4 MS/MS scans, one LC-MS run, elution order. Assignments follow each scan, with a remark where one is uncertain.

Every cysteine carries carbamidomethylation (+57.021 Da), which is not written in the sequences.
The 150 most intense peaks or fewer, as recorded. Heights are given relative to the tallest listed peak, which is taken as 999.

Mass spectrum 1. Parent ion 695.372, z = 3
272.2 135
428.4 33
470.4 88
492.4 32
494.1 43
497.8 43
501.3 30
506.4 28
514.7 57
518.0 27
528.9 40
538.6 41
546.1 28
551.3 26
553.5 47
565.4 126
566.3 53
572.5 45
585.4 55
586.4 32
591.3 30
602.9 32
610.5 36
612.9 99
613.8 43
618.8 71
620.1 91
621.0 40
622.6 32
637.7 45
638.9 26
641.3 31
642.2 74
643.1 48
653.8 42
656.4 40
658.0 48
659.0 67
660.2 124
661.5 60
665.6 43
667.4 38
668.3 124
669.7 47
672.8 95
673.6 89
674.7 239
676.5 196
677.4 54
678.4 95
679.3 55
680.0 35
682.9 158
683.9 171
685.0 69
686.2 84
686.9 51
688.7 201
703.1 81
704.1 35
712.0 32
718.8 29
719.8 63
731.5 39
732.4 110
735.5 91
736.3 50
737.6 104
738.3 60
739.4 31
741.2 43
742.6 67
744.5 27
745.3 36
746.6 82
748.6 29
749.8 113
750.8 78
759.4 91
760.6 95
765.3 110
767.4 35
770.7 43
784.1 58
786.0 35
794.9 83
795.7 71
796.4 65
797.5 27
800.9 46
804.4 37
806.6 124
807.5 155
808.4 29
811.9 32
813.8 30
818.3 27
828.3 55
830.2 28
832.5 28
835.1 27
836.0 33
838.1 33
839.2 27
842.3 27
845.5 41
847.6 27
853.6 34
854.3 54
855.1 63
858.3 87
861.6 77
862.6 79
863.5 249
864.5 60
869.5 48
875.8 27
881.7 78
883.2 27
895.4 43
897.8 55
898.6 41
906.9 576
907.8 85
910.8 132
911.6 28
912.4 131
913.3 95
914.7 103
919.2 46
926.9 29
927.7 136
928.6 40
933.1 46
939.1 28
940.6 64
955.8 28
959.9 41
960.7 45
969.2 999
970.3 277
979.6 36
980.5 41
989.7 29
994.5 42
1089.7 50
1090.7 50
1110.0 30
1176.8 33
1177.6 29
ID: GKIEPADAVIDEIM(+15.99)DPILK selected as M+1
Probability correct: 90%
Backbone bonds with an ion: 7 of 18
Interpreted peaks: 470.4 y_4, 585.4 y_5, 620.1 b_12++, 676.5 b_13++, 732.4 y_6, 749.8 b_14++, 807.5 b_15++, 845.5 y_7, 912.4 b_17++, 969.2 b_18++, 994.5 b_10

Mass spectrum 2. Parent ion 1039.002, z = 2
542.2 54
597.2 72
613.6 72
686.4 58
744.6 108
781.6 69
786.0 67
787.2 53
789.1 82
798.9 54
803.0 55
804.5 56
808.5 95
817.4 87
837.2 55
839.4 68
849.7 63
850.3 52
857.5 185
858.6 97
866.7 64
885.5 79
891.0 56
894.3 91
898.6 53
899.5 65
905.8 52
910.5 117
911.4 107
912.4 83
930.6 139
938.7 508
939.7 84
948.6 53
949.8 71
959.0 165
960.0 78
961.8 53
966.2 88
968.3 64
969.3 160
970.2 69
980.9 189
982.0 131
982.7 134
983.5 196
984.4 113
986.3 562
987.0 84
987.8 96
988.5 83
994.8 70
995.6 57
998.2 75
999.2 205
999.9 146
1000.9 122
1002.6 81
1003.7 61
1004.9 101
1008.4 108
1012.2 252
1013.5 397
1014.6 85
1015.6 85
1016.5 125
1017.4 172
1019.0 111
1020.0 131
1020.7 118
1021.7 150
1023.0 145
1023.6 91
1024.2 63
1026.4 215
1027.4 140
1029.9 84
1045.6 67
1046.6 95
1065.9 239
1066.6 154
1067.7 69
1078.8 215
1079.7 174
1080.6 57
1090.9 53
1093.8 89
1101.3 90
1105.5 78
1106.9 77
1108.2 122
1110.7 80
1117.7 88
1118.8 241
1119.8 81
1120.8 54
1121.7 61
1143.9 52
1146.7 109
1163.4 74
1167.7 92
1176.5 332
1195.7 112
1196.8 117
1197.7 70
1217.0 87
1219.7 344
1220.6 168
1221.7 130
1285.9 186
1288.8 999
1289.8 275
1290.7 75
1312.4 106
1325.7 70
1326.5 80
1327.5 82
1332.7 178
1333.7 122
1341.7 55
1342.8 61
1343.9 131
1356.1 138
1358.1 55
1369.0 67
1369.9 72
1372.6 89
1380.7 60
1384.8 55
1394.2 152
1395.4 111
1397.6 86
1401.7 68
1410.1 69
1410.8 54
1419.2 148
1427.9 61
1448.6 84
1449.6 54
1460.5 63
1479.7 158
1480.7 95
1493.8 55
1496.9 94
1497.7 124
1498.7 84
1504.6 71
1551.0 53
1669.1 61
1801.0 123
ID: unassigned

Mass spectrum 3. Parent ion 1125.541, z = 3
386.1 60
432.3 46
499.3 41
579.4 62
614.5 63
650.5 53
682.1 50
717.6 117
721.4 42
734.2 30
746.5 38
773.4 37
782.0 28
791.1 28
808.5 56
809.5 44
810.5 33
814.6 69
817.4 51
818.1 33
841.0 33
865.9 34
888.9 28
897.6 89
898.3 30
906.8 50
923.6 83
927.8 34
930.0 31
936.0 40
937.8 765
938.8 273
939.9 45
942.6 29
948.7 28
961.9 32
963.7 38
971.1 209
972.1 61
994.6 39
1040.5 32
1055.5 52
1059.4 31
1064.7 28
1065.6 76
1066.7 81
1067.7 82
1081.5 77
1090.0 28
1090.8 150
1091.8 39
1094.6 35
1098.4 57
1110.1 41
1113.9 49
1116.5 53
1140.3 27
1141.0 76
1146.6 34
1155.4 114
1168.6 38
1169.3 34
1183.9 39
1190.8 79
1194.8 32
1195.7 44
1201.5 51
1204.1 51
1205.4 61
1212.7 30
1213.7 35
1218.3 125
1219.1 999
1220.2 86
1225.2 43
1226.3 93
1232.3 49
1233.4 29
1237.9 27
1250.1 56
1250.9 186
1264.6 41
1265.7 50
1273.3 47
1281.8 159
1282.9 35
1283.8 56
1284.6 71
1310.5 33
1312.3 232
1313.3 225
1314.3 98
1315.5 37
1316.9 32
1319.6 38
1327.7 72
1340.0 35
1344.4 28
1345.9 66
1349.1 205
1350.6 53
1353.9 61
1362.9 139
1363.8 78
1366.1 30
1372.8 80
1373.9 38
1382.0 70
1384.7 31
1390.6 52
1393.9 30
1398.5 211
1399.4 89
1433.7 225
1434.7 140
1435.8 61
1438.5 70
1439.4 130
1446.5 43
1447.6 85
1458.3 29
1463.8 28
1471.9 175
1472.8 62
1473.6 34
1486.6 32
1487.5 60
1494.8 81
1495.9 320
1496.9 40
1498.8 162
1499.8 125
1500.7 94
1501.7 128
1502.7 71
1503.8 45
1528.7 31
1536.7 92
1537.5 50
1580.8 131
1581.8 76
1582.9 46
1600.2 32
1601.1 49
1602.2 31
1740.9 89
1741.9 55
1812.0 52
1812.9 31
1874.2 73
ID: unknown

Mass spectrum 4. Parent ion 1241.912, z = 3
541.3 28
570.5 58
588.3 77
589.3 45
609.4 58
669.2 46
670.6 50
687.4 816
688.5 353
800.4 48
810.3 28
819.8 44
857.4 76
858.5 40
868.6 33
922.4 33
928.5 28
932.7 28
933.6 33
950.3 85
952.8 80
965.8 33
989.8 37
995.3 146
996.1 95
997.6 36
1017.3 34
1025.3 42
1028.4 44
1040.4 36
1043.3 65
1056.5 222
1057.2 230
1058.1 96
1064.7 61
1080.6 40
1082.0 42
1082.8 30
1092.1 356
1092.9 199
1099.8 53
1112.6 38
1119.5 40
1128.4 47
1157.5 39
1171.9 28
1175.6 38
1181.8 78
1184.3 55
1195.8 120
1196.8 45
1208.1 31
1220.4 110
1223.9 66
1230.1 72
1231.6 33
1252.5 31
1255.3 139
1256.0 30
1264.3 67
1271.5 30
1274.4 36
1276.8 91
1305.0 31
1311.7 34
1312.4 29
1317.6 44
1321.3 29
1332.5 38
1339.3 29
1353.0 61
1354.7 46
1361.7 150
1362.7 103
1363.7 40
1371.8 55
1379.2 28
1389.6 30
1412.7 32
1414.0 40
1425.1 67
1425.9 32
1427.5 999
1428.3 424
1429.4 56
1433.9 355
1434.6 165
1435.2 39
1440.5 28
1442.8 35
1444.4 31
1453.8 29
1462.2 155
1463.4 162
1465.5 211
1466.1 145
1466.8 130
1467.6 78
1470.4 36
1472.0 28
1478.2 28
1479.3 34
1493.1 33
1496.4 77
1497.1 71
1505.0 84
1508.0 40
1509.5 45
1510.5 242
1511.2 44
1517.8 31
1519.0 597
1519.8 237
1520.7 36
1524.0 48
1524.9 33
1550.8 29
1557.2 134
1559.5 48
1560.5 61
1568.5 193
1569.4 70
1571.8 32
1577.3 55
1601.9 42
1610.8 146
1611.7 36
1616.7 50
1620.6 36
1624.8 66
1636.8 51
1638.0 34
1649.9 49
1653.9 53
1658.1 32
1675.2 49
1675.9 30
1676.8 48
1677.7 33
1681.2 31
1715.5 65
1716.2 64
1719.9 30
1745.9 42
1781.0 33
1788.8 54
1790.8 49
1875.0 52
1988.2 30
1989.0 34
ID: no confident match

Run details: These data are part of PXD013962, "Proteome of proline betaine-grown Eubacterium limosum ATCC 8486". The sample was taken from Eubacterium limosum. The study asks which enzymes let the human gut acetogen Eubacterium limosum demethylate proline betaine to N-methyl proline. Cells grown on defined medium with proline betaine were profiled by proteomics, and the proteomes were compared with lactate-grown cells to find the proline betaine:tetrahydrofolate methyltransferase system. Sample details: strain: ATCC 8486; material: cells; medium: defined medium with 50 mM proline betaine; treatment: growth substrate proline betaine. For digestion, trypsin was used. Measured on Orbitrap Fusion. The fragment scans are low resolution (about ±0.5 m/z).